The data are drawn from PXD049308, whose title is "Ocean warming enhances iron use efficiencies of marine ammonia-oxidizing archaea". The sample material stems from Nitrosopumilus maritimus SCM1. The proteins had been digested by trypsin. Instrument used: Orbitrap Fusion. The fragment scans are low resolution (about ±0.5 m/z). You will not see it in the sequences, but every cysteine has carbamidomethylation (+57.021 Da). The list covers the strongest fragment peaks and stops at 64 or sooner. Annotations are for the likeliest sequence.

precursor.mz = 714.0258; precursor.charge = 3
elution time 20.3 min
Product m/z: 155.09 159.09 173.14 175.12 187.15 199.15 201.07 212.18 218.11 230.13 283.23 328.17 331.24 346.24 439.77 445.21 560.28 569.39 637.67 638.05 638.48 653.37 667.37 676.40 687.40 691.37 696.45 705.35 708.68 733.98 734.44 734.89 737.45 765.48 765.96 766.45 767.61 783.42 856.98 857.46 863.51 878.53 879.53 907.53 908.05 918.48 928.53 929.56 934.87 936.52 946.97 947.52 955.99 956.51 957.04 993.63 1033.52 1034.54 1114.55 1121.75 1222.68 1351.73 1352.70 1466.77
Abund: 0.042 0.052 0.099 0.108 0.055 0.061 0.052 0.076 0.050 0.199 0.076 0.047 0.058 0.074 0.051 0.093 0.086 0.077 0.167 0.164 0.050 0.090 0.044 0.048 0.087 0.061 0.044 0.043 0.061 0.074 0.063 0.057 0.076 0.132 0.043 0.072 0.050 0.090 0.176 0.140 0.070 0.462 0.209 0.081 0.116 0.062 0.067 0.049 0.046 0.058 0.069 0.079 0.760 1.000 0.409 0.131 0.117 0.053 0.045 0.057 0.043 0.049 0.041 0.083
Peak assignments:
175.12 → y1 +R
653.37 → y5
878.53 → y7 +PQ
439.77 → y7^2
993.63 → y8 +D
1121.75 → y9 +K
1222.68 → y10 +T
1351.73 → y11 +E
676.40 → y11^2
1466.77 → y12 +D
733.98 → y12^2
783.42 → y13^2 +V
856.98 → y14^2 +F
907.53 → y15^2 +T
955.99 → y16^2 +P
637.67 → y16^3
230.13 → b2 +TK
918.48 → b8
667.37 → y11-18^2
946.97 → y16-18^2
212.18 → b2-18
879.53 → y7 iso1
1352.70 → y11 iso1
Putative IDs: {"TKPTFVDETKDPQSYIDR": 0.99}
Share of listed intensity explained: 43%; Bond coverage: 12 of 17; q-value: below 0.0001; Species: Nitrosopumilus maritimus; Order not fixed by the main ion series: T1-K2, P12-Q13, S14-D17